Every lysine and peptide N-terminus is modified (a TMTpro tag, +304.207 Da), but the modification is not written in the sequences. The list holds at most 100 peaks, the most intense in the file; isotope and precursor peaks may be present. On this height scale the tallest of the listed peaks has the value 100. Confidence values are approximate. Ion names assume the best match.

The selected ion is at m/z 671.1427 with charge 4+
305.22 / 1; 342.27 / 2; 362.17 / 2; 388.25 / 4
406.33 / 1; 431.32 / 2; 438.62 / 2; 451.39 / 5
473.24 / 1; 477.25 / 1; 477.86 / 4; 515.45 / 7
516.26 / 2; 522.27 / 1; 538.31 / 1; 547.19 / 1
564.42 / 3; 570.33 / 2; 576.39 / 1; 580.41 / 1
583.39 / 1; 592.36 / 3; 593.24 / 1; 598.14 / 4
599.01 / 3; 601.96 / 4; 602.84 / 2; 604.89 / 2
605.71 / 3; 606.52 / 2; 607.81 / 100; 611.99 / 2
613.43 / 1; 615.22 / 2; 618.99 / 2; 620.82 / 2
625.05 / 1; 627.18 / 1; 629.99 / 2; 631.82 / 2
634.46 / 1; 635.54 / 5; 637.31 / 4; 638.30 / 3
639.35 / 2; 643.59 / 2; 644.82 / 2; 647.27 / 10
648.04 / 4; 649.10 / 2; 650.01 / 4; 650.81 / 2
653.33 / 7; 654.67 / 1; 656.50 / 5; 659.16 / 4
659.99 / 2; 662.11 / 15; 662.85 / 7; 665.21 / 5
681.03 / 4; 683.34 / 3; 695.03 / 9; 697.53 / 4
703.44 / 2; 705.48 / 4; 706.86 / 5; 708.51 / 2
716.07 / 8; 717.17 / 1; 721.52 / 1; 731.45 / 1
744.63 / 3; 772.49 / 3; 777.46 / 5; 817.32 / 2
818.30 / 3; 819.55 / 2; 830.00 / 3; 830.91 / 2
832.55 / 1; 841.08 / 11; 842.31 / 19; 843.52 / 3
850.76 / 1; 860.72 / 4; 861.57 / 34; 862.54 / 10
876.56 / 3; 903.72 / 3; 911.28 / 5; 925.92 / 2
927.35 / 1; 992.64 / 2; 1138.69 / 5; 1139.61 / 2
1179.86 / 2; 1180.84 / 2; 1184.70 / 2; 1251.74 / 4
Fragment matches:
451.39: y1
635.54: y3
861.57: y5
647.27: y6++
903.72: y10++
592.36: b3
777.46: b5
876.56: b6
1251.74: b9
695.03: b10++
607.81: b11+++
593.24: b3 M+1
862.54: y5 M+1
Leading candidate: TADGQVFDLHKPEAIK
Certainty: 0.99
Modifications: only the fixed ones
Chemical formula: C103[13C]21H200N24[15N]6O34
Calculated mass: 2680.5370 Da
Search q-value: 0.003
Neutral mass: 2680.542 Da
Order not shown by the fragments: T1-D3, G4-Q5, F7-L9, P12-E13, A14-I15

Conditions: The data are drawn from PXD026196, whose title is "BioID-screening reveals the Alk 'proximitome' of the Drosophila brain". The sample under study is from Drosophila melanogaster. Streptavidin pull-down of biotinylated proteins from larval brains, on-bead LysC/trypsin digestion, TMTpro labelling, high-pH reversed-phase fractionation; nanoLC C18 on Orbitrap Fusion Lumos, data-dependent SPS-MS3 reporter quantitation. The sample: material: larval brain; extract: streptavidin pull-down of biotinylated proteins. Proteins were cut into peptides with trypsin. The fragmentation method was CID, and the measurements were made on Orbitrap Fusion Lumos. The fragment scans are low resolution (about ±0.5 m/z).